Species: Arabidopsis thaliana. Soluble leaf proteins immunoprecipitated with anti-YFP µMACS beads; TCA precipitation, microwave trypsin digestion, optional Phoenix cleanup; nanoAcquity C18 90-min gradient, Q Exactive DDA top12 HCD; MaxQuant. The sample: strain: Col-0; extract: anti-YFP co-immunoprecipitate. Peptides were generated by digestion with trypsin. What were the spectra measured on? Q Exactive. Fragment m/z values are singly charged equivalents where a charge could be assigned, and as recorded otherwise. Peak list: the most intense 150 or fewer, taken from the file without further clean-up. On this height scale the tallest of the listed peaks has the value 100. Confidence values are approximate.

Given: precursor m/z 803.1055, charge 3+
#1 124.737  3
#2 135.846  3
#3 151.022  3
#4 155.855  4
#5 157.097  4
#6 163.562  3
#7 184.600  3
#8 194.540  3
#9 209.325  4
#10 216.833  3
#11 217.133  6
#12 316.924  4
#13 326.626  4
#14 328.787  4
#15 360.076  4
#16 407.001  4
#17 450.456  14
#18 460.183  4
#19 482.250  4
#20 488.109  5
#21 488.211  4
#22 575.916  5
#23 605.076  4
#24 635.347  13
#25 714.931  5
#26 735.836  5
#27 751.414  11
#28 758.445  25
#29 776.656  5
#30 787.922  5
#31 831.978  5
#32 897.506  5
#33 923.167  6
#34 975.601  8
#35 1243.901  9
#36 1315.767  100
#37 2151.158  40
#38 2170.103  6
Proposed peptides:
1. GVTPFNEFSIPSGVIVKPYVTR - 0.90
Explained intensity: 47%
Protein match: (thale cress) hypothetical protein (AXX17_At3g08170, A0A384L8P4)
Position in protein: 86-107
Organism: Arabidopsis thaliana
Residues whose order the peaks leave open: G1-V2, T3-E7, P11-V14, I15-K17, P18-R22
Assigned peaks: 635.347 y5, 975.601 y8, 1315.767 y12, 714.931 y13++, 758.445 y14++, 831.978 y15++, 157.097 b2, 488.211 int(PFNE)